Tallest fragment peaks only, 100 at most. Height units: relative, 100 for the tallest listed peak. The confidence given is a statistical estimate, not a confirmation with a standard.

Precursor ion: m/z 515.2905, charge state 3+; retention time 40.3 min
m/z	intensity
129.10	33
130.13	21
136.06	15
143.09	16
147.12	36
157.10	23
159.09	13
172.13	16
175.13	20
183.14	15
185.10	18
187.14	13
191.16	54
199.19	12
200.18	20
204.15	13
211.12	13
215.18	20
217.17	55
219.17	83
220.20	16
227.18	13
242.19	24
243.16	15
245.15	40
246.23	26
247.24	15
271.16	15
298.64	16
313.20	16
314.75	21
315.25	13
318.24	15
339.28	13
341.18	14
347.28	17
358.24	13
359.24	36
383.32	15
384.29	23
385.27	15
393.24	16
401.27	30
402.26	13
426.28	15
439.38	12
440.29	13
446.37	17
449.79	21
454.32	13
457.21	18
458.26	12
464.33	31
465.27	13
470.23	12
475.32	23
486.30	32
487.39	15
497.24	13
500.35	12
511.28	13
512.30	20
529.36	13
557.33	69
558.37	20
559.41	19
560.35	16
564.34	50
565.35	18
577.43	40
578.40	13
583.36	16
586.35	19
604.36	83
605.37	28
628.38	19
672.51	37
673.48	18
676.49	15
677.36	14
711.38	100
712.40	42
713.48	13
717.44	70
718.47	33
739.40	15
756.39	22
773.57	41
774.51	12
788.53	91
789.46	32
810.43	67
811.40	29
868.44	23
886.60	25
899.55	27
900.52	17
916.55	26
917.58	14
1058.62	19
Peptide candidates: {"MLLQAAQALEQTVK": "99%"}
PTMs: none
Formula: C67H118N18O21S
Calculated mass: 1542.8440 Da
Precursor error: +3.7 ppm
Explained intensity: 35%
From protein: Glutamyl-tRNA(Gln) amidotransferase subunit A (gatA, A9A1D0)
Location: 462-475
Taxon: Nitrosopumilus maritimus
Annotated peaks: 129.10 -> y1-18, 147.12 -> y1, 217.17 -> a2, 227.18 -> b2-18, 245.15 -> b2, 246.23 -> y2, 347.28 -> y3, 358.24 -> b3, 359.24 -> y6^2+, 475.32 -> y4, 486.30 -> b4, 557.33 -> b5, 558.37 -> b5 iso1, 586.35 -> y5-18, 604.36 -> y5, 605.37 -> y5 iso1, 628.38 -> b6, 717.44 -> y6, 718.47 -> y6 iso1, 756.39 -> b7, 788.53 -> y7, 789.46 -> y7 iso1, 916.55 -> y8, 917.58 -> y8 iso1, 1058.62 -> y10

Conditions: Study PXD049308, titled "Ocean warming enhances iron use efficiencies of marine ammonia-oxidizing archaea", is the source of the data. The sample was obtained from Nitrosopumilus maritimus SCM1. The sample: strain: SCM1; material: whole cells; medium: trace metal clean medium with 1 mM ammonia. Digestion: trypsin. Spectra from Orbitrap Fusion. Low-resolution MS/MS; allow 0.5 m/z on fragment masses.